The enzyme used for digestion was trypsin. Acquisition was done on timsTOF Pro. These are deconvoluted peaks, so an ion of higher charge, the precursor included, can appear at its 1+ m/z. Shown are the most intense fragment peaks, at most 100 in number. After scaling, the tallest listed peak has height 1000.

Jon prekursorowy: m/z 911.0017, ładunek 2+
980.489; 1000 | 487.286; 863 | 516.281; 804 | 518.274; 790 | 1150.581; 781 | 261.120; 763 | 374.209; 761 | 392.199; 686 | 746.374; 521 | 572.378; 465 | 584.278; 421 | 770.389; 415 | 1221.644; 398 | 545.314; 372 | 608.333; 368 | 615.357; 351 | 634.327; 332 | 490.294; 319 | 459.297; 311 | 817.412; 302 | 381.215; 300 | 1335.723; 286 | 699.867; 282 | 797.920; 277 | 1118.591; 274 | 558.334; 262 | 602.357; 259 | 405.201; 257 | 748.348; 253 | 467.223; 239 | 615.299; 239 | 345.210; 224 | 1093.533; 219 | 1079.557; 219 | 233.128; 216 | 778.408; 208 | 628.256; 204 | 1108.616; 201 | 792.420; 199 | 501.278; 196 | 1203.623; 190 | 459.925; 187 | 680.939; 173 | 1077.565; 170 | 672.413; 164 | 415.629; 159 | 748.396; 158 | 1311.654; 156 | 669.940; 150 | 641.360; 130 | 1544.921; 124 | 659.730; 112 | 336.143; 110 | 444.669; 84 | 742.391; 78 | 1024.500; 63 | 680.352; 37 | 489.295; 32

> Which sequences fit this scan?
{"LLPYLAAVYALDHFSK": "confident"}

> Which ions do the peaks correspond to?
ion	m/z
internal-LPY	374.21
y3	381.22
a4	459.30
b4	487.29
internal-PYLAA	516.28
y4	518.27
y5-18	615.30
y6	746.37
y14(2+)	797.92
y7	817.41
y8	980.49
y9	1079.56
y10	1150.58
y11-18	1203.62
y11	1221.64

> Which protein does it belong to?
Peroxisomal acyl-coenzyme A oxidase 3 (ACOX3, O15254), residues 356 to 371.